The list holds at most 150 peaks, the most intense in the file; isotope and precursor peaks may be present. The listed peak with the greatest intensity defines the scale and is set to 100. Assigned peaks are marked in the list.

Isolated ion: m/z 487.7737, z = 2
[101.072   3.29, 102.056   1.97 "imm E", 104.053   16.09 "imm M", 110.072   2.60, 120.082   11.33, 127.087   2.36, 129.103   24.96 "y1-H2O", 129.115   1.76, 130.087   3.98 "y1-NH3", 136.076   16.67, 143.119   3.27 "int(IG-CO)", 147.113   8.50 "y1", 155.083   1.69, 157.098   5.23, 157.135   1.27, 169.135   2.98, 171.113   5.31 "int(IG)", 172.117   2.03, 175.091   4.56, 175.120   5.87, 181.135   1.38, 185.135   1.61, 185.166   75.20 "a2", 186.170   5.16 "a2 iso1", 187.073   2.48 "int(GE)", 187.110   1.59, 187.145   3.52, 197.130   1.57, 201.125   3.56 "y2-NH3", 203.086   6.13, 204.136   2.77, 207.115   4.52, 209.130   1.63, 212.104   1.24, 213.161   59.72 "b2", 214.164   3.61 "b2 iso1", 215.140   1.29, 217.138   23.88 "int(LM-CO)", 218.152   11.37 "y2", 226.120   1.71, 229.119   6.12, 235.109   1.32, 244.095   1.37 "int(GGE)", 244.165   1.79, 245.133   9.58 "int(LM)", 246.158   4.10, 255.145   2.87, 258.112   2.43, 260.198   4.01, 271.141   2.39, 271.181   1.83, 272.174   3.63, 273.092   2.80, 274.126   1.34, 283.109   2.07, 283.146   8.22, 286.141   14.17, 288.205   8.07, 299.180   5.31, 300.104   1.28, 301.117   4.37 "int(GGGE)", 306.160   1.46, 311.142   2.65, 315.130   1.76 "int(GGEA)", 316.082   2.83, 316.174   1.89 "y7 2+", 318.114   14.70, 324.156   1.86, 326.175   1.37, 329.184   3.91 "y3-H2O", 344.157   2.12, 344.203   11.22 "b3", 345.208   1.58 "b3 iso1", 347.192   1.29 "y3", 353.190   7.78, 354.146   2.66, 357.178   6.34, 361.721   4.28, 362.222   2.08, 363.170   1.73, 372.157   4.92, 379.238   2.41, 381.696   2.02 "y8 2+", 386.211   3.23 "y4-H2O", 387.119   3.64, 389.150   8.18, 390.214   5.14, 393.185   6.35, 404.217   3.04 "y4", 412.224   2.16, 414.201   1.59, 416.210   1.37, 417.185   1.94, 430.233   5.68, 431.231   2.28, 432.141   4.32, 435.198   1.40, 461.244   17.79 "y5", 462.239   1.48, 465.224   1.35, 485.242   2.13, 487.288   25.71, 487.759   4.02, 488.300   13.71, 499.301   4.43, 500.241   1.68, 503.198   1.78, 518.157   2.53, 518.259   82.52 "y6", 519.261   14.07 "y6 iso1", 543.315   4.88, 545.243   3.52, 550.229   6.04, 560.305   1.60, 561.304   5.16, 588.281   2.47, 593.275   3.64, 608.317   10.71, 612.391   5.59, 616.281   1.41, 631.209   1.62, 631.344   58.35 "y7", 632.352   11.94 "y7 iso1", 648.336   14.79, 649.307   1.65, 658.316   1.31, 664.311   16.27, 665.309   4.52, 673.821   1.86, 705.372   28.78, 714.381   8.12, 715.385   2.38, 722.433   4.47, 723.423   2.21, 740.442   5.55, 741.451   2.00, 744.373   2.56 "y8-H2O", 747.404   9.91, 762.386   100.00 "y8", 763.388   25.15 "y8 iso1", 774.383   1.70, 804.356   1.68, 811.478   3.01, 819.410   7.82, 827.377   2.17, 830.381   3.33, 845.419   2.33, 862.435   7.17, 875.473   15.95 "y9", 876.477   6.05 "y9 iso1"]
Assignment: VLMIGGGEAK (99%)
Matched intensity: 55%; Backbone bonds with an ion: 9 of 9; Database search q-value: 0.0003; Protein match: Large ribosomal subunit protein bL21 (rplU, A0A4P6HMB0); Position in protein: 38-47; Measured neutral mass: 973.533 Da
Apparently also in the isolation window: YAQLLNPR [z=2] - y1 175.120, b2 235.109, y2 272.174, b3 363.170, y4 499.301, y6 740.442, y7 811.478

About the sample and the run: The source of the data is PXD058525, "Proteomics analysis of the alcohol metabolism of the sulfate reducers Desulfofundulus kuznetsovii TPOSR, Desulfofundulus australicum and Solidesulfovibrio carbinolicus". The sample: material: cells; genotype: wild type; treatment: electron donor: methanol; dose: 20 mM; medium: sulfate basal medium with cobalt and vitamin B12; time: mid-exponential phase. Proteins were subjected to digestion with trypsin. Instrument: Orbitrap Exploris 480; fragmentation: HCD.